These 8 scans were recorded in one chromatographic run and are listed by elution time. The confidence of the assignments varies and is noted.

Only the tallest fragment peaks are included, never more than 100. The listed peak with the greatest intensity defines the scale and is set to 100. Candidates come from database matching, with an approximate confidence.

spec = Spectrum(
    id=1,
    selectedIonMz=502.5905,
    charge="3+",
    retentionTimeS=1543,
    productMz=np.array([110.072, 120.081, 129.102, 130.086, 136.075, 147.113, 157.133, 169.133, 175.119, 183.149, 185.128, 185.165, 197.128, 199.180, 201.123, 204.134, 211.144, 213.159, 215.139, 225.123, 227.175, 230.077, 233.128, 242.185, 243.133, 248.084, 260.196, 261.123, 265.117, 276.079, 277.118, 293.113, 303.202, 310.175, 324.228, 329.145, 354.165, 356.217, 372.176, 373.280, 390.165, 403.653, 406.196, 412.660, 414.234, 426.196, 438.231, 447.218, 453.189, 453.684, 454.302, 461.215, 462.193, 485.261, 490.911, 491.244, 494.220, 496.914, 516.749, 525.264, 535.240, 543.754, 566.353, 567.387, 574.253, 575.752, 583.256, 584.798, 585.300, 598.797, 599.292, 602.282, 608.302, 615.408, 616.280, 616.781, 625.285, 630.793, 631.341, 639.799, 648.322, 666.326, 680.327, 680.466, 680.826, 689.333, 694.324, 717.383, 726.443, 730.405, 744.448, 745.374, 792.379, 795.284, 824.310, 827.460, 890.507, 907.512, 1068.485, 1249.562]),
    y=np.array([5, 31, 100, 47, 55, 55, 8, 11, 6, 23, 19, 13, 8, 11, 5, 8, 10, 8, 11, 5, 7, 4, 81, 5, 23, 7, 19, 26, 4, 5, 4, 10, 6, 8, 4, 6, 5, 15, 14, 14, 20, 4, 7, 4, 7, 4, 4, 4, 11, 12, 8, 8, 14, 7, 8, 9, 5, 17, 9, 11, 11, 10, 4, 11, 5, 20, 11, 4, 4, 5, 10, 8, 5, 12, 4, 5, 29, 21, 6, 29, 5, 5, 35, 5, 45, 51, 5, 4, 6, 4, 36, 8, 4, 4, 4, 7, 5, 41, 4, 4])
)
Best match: KVILEVAEEFYK + a calcium ion in place of two protons (+37.947 Da) (site open)
Confidence in the match: strong
Neutral mass: 1504.750 Da
Peak identities: 147.113 y1, 310.175 y2, 824.310 y6, 412.660 y6²⁺, 462.193 y7²⁺, 583.256 y9²⁺, 639.799 y10²⁺, 689.333 y11²⁺, 525.264 b9²⁺, 598.797 b10²⁺, 680.327 b11²⁺, 129.102 y1-H2O, 130.086 y1-NH3, 403.653 y6-H2O²⁺, 453.189 y7-H2O²⁺, 453.684 y7-NH3²⁺, 574.253 y9-H2O²⁺, 630.793 y10-H2O²⁺, 680.826 y11-NH3²⁺, 211.144 b2-NH3, 324.228 b3-NH3, 566.353 b5-NH3, 516.749 b9-NH3²⁺, 496.914 prec-NH3³⁺, 356.217 int. ILE, 120.081 Imm-F, 136.075 Imm-Y

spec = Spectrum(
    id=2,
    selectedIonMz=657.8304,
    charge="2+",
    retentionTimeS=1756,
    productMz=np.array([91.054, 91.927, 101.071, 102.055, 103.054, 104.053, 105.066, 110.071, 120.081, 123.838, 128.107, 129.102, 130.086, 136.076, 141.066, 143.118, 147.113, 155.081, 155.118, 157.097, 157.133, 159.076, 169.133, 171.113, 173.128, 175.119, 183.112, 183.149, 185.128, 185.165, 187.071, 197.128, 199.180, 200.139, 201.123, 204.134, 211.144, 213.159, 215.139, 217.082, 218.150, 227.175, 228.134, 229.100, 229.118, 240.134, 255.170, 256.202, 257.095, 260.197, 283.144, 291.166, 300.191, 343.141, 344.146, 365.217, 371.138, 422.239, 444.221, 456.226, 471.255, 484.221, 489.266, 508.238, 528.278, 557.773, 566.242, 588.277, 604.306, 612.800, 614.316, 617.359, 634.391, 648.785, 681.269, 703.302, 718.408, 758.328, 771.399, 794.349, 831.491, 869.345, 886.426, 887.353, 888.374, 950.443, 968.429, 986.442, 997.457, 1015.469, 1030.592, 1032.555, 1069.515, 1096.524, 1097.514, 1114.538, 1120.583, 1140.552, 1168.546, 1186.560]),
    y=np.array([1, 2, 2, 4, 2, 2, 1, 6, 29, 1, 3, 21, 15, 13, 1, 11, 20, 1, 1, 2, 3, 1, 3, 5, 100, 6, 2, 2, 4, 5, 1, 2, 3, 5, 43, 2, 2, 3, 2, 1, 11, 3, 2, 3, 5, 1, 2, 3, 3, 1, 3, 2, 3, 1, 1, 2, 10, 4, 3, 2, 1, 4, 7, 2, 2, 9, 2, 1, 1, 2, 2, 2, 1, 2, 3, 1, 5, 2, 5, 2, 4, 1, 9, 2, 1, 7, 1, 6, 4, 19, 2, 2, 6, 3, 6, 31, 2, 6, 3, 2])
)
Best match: SIVEDDLVGFAK and a sodium ion in place of a proton (+21.982 Da), position not fixed by the fragments
Confidence in the match: strong
Neutral mass: 1313.646 Da
Peak identities: 147.113 y1, 218.150 y2, 365.217 y3, 422.239 y4, 634.391 y6, 771.399 y7, 886.426 y8, 1015.469 y9, 508.238 y9²⁺, 1114.538 y10, 557.773 y10²⁺, 614.316 y11²⁺, 201.123 b2, 300.191 b3, 681.269 b6, 794.349 b7, 950.443 b9, 1097.514 b10, 1168.546 b11, 129.102 y1-H2O, 130.086 y1-NH3, 200.139 y2-H2O, 617.359 y6-NH3, 997.457 y9-H2O, 1096.524 y10-H2O, 183.112 b2-H2O, 173.128 a2, 1069.515 a10, 1140.552 a11, 157.097 int. VG, 185.165 int. IV-CO, 213.159 int. IV, 229.118 int. VE, 344.146 int. VED, 102.055 Imm-E, 120.081 Imm-F

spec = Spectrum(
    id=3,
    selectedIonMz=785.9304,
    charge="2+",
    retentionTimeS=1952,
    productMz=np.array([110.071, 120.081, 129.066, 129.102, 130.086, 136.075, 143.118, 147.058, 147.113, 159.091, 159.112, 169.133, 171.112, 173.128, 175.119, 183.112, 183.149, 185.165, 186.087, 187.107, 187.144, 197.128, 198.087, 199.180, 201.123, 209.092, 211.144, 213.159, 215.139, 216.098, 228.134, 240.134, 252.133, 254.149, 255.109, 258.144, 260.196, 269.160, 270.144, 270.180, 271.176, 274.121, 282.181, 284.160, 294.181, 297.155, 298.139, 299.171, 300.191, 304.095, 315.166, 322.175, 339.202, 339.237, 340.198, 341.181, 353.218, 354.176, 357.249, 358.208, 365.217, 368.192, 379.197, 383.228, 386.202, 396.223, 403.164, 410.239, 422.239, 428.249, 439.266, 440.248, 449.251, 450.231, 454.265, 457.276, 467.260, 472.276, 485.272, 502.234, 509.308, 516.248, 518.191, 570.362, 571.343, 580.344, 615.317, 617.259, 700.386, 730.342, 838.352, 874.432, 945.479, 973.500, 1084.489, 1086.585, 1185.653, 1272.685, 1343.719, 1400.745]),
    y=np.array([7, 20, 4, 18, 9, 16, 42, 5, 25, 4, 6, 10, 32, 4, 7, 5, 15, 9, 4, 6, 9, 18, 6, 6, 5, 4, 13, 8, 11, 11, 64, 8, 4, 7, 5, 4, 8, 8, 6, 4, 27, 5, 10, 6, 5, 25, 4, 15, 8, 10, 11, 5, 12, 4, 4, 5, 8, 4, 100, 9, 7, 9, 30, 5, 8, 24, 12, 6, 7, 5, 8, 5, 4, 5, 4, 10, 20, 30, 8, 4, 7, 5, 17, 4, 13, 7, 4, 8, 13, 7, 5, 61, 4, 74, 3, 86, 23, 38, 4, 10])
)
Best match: GLGASVIVC(+71.04)EVDPIK
Confidence in the match: strong
Bond coverage: 13 of 14
Neutral mass: 1569.846 Da
Order taken from the database: G1-L2
Peak identities: 147.113 y1, 260.196 y2, 357.249 y3, 472.276 y4, 571.343 y5, 700.386 y6, 874.432 y7, 973.500 y8, 1086.585 y9, 1185.653 y10, 1272.685 y11, 1343.719 y12, 1400.745 y13, 171.112 b2, 228.134 b3, 299.171 b4, 386.202 b5, 485.272 b6, 129.102 y1-H2O, 130.086 y1-NH3, 339.237 y3-H2O, 454.265 y4-H2O, 368.192 b5-H2O, 467.260 b6-H2O, 580.344 b7-H2O, 143.118 a2, 271.176 a4, 358.208 a5, 457.276 a6, 129.066 int. GA, 159.112 int. SV-CO, 183.149 int. PI-CO, 185.165 int. VI-CO, 187.107 int. SV, 198.087 int. GAS-H2O, 211.144 int. PI, 213.159 int. VI, 216.098 int. GAS, 240.134 int. ASV-H2O, 258.144 int. ASV, 274.121 int. VC(+71.04), 282.181 int. SVI-H2O, 300.191 int. SVI, 304.095 int. C(+71.04)E, 315.166 int. GASV, 403.164 int. VC(+71.04)E, 502.234 int. VC(+71.04)EV, 516.248 int. IVC(+71.04)E, 518.191 int. C(+71.04)EVD

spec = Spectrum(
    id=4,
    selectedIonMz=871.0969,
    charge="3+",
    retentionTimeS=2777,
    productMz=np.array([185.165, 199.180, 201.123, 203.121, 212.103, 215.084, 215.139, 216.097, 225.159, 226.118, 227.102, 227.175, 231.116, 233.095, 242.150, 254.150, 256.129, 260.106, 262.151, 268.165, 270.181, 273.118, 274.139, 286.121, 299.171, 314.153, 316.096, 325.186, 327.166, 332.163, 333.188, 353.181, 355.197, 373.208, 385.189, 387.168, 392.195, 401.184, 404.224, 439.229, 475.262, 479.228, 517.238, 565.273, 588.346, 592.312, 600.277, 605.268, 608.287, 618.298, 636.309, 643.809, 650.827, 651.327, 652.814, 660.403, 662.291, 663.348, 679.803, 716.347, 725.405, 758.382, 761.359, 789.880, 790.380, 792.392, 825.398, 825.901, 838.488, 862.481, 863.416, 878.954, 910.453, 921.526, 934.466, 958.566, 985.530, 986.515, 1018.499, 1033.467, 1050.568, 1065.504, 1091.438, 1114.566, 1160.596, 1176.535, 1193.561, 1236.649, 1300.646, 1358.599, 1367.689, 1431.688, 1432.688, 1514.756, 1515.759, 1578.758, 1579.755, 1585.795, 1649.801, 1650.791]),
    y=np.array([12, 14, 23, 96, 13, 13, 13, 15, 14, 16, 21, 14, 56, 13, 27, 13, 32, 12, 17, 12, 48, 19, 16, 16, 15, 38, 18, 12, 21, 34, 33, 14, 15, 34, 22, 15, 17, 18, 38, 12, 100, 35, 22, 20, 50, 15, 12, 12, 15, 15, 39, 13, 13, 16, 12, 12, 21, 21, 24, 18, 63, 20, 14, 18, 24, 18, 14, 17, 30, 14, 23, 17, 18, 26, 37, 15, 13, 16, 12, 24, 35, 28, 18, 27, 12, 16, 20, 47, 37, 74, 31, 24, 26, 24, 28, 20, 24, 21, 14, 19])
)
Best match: VMTATASQGLAFMWEM(+15.99)LHIAAASR picked at isotope +2
Confidence in the match: very strong
Bond coverage: 16 of 23
Neutral mass: 2610.269 Da (M+2 peak)
Order taken from the database: V1-M2, A4-Q8, G9-L10, S23-R24
Peak identities: 262.151 y2, 333.188 y3, 404.224 y4, 475.262 y5, 588.346 y6, 725.405 y7, 838.488 y8, 985.530 y9, 1114.566 y10, 1300.646 y11, 650.827 y11²⁺, 1431.688 y12, 716.347 y12²⁺, 1578.758 y13, 789.880 y13²⁺, 1649.801 y14, 825.398 y14²⁺, 910.453 y16²⁺, 231.116 b2, 332.163 b3, 790.380 b8, 921.526 y9-CH4SO, 1050.568 y10-CH4SO, 1236.649 y11-CH4SO, 1367.689 y12-CH4SO, 1514.756 y13-CH4SO, 1585.795 y14-CH4SO, 314.153 b3-H2O, 385.189 b4-H2O, 203.121 a2, 242.150 int. GLA, 256.129 int. TAT-H2O, 273.118 int. SQG, 274.139 int. TAT, 299.171 int. QGL, 651.327 y11²⁺ 13C, 825.901 y14²⁺ 13C, 1432.688 y12 13C, 1515.759 y13-CH4SO 13C, 1579.755 y13 13C, 1650.791 y14 13C

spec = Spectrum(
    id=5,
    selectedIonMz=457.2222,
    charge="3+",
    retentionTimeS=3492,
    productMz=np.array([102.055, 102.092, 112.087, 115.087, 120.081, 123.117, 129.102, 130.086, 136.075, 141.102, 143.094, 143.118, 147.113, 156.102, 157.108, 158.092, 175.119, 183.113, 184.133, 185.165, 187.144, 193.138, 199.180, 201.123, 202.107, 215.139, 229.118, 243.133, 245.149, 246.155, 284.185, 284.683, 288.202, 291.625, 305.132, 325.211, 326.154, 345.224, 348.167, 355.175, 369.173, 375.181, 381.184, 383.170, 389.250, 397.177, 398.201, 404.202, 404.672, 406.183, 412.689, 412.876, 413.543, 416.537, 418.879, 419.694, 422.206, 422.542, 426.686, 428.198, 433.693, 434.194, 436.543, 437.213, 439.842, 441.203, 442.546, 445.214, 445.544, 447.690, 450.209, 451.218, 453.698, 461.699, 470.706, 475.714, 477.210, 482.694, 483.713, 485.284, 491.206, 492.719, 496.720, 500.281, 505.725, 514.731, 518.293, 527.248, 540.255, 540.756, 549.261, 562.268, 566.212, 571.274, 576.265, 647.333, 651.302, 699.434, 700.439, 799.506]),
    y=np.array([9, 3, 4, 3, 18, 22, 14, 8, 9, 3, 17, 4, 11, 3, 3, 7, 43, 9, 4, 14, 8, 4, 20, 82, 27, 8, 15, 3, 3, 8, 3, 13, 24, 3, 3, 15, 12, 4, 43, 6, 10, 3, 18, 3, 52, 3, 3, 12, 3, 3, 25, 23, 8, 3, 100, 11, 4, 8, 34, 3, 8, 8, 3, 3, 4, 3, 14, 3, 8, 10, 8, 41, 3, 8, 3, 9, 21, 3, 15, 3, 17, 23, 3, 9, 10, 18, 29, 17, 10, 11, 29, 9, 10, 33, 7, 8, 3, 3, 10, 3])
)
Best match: DLIETIEETLR and a calcium ion in place of two protons (+37.947 Da), position not fixed by the fragments
Confidence in the match: strong
Neutral mass: 1368.645 Da
Peak identities: 175.119 y1, 288.202 y2, 389.250 y3, 518.293 y4, 450.209 y7²⁺, 514.731 y8²⁺, 571.274 y9²⁺, 381.184 y9³⁺, 418.879 y10³⁺, 229.118 b2, 157.108 y1-H2O, 158.092 y1-NH3, 500.281 y4-H2O, 441.203 y7-H2O²⁺, 505.725 y8-H2O²⁺, 562.268 y9-H2O²⁺, 201.123 a2, 451.218 prec-H2O³⁺, 102.055 Imm-E, 112.087 Imm-R-NH3

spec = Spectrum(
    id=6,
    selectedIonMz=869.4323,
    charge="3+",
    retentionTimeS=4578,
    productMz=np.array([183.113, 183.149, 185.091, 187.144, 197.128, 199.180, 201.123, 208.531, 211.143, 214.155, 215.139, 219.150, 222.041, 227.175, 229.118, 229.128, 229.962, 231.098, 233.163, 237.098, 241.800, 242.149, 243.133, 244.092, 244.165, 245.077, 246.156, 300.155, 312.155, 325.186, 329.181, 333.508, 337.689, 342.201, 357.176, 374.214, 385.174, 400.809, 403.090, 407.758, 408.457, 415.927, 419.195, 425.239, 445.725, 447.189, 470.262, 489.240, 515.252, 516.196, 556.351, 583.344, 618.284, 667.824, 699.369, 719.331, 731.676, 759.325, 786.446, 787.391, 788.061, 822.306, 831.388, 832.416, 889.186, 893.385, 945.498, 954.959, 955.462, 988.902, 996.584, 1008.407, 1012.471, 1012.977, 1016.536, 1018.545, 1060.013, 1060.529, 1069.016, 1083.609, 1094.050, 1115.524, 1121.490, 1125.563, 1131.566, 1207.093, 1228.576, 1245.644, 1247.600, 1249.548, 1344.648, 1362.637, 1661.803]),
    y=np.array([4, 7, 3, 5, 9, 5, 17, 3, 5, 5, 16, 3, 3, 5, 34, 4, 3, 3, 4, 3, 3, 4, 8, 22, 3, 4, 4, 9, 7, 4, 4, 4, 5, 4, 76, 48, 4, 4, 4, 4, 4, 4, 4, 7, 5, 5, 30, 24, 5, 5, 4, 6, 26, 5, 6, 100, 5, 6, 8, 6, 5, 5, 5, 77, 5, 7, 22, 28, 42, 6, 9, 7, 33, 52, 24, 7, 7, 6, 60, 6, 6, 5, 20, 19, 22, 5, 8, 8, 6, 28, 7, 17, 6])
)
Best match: LDQILDGDLDELIDALITEDQAR plus a sodium ion in place of a proton (+21.982 Da), site not determined
Confidence in the match: strong
Neutral mass: 2605.275 Da
Peak identities: 246.156 y2, 374.214 y3, 489.240 y4, 618.284 y5, 719.331 y6, 832.416 y7, 945.498 y8, 1016.536 y9, 1131.566 y10, 954.959 y17²⁺, 1012.471 y18²⁺, 1069.016 y19²⁺, 1125.563 y20²⁺, 229.118 b2, 357.176 b3, 470.262 b4, 583.344 b5, 1249.548 b11, 1362.637 b12, 229.128 y2-NH3, 1060.013 y19-H2O²⁺, 201.123 a2, 329.181 a3, 187.144 int. IT-CO, 197.128 int. IT-H2O, 199.180 int. IL-CO, 214.155 int. QI-CO, 215.139 int. IT, 227.175 int. IL, 231.098 int. TE, 242.149 int. QI, 243.133 int. EL, 244.092 int. DQ, 245.077 int. DE, 300.155 int. IDA, 342.201 int. ILD, 955.462 y17²⁺ 13C, 1012.977 y18²⁺ 13C

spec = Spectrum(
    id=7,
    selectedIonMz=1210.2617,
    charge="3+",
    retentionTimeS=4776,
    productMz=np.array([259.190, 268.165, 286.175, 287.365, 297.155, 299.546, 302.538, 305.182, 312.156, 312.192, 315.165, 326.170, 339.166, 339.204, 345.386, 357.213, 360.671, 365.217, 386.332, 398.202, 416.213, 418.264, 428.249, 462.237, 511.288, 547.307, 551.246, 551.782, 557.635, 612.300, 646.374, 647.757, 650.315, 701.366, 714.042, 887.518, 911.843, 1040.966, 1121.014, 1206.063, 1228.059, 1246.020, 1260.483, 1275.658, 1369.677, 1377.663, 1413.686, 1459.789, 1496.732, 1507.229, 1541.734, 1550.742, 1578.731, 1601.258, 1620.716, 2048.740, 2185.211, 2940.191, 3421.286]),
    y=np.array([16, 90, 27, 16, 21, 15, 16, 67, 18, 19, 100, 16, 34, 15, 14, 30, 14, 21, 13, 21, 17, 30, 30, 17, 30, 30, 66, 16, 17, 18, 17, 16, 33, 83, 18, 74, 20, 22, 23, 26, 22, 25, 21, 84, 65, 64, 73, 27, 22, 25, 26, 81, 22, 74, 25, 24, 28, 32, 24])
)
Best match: ITAAATSGEAPDITQVGSTW(+15.99)TAAIGAMEGALVELTGK, carrying an aluminium ion in place of three protons (+23.958 Da) at an undetermined site
Confidence in the match: very weak
Could also be: ITAAATSGEAP(+15.99)DITQVGSTWTAAIGAMEGALVELTGK plus an aluminium ion in place of three protons (+23.958 Da), site not determined (very weak)
Neutral mass: 3627.763 Da
Peak identities for the first candidate: 305.182 y3, 418.264 y4, 547.307 y5, 646.374 y6, 887.518 y9, 1275.658 y13, 1459.789 y15, 1507.229 y30²⁺, 1601.258 y32²⁺, 286.175 b3, 357.213 b4, 428.249 b5, 1541.734 y31-H2O²⁺, 268.165 b3-H2O, 339.204 b4-H2O, 511.288 b6-H2O, 315.165 int. TAAA, 326.170 int. PDI

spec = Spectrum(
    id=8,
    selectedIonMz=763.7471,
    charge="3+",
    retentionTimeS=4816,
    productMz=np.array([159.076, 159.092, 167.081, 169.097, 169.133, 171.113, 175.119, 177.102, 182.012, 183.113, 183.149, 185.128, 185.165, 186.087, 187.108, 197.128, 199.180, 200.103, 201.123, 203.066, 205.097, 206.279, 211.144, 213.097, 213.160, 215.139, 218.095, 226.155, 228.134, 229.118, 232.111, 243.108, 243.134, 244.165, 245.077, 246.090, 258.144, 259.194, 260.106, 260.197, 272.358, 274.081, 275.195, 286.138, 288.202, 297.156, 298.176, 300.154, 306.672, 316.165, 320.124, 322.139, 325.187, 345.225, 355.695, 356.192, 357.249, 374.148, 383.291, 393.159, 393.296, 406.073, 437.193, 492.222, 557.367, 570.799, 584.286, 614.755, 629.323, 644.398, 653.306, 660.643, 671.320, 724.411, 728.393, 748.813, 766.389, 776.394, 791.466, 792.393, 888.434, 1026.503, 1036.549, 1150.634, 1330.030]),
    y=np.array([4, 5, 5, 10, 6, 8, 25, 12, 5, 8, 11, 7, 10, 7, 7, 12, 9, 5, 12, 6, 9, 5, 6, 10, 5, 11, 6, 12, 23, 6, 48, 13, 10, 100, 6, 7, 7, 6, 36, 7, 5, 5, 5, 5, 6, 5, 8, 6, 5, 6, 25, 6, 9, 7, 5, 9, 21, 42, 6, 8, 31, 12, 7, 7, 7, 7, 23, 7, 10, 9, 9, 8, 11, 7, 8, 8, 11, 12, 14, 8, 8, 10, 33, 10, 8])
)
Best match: C(+57.02)VNPISIGANIINMFSSIIPK picked at isotope +1
Confidence in the match: very strong
Bond coverage: 11 of 20
Neutral mass: 2288.219 Da (M+1 peak)
Order taken from the database: C1-V2, P4-I5, I7-N10, N13-M14, S17-I18, P20-K21
Peak identities: 244.165 y2, 357.249 y3, 557.367 y5, 644.398 y6, 791.466 y7, 1036.549 y9, 260.106 b2, 374.148 b3, 584.286 b5, 671.320 b6, 1026.503 b10, 226.155 y2-H2O, 653.306 b6-H2O, 766.389 b7-H2O, 232.111 a2, 243.108 int. GAN, 258.144 int. SIG, 298.176 int. PIS, 322.139 int. FSS, 325.187 int. NPI, 356.192 int. IGAN, 393.159 int. NMF

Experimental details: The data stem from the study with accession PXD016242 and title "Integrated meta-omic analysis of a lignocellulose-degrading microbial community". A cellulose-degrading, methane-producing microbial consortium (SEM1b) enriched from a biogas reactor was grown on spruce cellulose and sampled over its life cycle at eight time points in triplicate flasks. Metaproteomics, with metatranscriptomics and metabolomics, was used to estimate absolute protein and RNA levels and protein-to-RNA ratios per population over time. Sample conditions: organism: SEM1b microbial consortium (Ruminiclostridium thermocellum, Coprothermobacter proteolyticus, Methanothermobacter thermautotrophicus and others); material: cells from culture; medium: spruce cellulose medium; time: 18 h. Protease used: trypsin. For these measurements the instrument was Q Exactive and fragmentation was done by HCD.